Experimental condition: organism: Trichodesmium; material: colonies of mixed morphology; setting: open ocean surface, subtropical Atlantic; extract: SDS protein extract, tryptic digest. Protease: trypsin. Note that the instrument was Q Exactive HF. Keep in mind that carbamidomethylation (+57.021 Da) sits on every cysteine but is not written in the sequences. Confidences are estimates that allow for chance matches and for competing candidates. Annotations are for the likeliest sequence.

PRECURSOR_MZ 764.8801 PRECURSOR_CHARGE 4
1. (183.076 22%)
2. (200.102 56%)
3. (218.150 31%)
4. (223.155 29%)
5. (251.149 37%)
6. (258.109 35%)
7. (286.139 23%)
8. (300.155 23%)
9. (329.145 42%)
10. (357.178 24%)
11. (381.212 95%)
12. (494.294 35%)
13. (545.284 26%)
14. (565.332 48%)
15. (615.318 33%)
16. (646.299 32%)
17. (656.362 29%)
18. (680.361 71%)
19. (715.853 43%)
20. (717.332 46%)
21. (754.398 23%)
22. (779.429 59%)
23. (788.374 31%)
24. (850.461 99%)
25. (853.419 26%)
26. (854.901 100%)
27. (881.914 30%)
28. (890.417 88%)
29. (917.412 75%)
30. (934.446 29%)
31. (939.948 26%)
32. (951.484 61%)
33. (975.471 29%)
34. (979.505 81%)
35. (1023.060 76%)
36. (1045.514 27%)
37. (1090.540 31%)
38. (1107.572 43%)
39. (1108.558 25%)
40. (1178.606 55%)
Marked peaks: y2 (218.150) | y3 (381.212) | y4 (494.294) | y5 (565.332) | y6 (680.361) | y7 (779.429) | y8 (850.461) | y9 (979.505) | y10 (1107.572) | y11 (1178.606) | b6 (646.299) | b7 (717.332) | b8 (788.374) | b9 (917.412) | b10 (1045.514) | b12++ (615.318) | b14++ (715.853) | b16++ (854.901) | b17++ (890.417) | b18++ (939.948) | b19++ (975.471) | y10-NH3 (1090.540) | y10-H2O++ (545.284) | b9-CH4SO (853.419) | b17-NH3++ (881.914) | internal-AQ (200.102) | internal-QE (258.109) | internal-DAV (286.139) | internal-EAV (300.155) | internal-AQE (329.145) | internal-DAVA (357.178)
Match: AAARM[Oxidation]EAAEKLASNYDAVAQEAVDAIYAK (0.99)
PTMs: oxidation on M5
Mass error: -0.3 ppm
Intensity explained: 82%
Bond coverage: 19 of 28
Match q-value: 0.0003
Measured neutral mass: 3055.491 Da